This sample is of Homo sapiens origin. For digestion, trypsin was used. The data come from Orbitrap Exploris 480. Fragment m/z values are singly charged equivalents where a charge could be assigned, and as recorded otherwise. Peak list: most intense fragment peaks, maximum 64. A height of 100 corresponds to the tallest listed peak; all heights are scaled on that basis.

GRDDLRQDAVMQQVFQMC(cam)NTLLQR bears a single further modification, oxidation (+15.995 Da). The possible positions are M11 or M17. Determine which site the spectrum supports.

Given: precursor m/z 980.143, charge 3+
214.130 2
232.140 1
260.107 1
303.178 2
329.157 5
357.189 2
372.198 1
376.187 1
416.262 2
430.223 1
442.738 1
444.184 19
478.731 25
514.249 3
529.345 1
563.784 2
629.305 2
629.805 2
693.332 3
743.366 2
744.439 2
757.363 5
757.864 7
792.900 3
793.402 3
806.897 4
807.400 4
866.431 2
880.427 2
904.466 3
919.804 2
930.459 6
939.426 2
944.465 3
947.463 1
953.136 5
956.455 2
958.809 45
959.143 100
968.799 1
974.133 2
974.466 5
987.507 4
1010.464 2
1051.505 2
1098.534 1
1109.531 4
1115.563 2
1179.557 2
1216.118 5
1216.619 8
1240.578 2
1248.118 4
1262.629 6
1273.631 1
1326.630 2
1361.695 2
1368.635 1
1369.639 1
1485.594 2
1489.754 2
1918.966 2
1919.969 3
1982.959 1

The fragment evidence, b_12 2+ at 693.332, b_13 2+ at 757.363 and b_14 2+ at 806.897, agrees with M17 but not with M11. It sits on M17: GRDDLRQDAVMQQVFQM(ox)C(cam)NTLLQR.

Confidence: secure
Matched peaks:
303.178	y_2
416.262	y_3
529.345	y_4
744.439	y_6
904.466	y_7
1051.505	y_8
1179.557	y_9
1326.630	y_10
1982.959	y_16
1248.118	y_20 2+
214.130	b_2
329.157	b_3
444.184	b_4
357.189	b_6 2+
956.455	b_8
478.731	b_8 2+
514.249	b_9 2+
563.784	b_10 2+
629.305	b_11 2+
693.332	b_12 2+
757.363	b_13 2+
806.897	b_14 2+
880.427	b_15 2+
944.465	b_16 2+
987.507	y_8-CH4SO
1115.563	y_9-CH4SO
1262.629	y_10-CH4SO
1361.695	y_11-CH4SO
1489.754	y_12-CH4SO
947.463	y_15-H2O 2+
1918.966	y_16-CH4SO
1216.118	y_20-CH4SO 2+
939.426	b_8-NH3
1010.464	b_9-NH3
1109.531	b_10-NH3
1240.578	b_11-NH3
1368.635	b_12-NH3
958.809	parent-CH4SO 3+
974.133	parent-H2O 3+
974.466	parent-NH3 3+
629.805	b_11 2+ M+1
757.864	b_13 2+ M+1
807.400	b_14 2+ M+1
959.143	parent-CH4SO 3+ M+1
1216.619	y_20-CH4SO 2+ M+1
1369.639	b_12-NH3 M+1
1919.969	y_16-CH4SO M+1